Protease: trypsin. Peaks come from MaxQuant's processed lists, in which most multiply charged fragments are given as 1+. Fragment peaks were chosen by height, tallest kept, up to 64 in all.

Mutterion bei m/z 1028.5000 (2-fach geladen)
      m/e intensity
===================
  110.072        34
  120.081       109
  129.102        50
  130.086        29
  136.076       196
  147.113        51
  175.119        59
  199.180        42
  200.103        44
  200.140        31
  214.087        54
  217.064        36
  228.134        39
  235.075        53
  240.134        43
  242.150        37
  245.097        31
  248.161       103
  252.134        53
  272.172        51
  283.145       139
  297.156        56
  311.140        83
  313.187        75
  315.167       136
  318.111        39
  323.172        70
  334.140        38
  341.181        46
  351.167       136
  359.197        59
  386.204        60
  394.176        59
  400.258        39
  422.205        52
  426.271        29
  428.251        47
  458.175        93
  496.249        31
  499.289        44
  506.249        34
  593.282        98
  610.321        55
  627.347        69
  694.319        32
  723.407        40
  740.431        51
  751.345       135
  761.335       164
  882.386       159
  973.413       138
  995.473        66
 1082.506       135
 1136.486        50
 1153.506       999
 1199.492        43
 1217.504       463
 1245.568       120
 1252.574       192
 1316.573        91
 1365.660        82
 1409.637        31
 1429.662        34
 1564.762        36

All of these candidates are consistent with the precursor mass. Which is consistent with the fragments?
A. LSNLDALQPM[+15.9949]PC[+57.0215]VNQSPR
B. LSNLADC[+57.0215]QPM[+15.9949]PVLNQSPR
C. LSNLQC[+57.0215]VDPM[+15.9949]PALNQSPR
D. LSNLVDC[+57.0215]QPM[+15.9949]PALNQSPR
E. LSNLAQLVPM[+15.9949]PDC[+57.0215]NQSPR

E
Ion matches (b and y): 5 for A, 6 for B, 5 for C, 5 for D and 12 for E.

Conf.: probable, 95%
Interpreted peaks: 175.119 y1+ | 272.172 y2+ | 297.156 b3-H2O+ | 313.187 internal LAQ | 315.167 b3+ | 386.204 internal SNLA | 400.258 a4+ | 426.271 internal LAQL | 428.251 b4+ | 499.289 b5+ | 610.321 b6-NH3+ | 627.347 b6+ | 723.407 b7-NH3+ | 740.431 b7+ | 761.335 y6+ | 973.413 y8+ | 1153.506 y10-CH4SO+ | 1199.492 y10-H2O+ | 1217.504 y10+ | 1252.574 y11-CH4SO+ | 1316.573 y11+ | 1365.660 y12-CH4SO+ | 1429.662 y12+ | 1564.762 y14-CH4SO+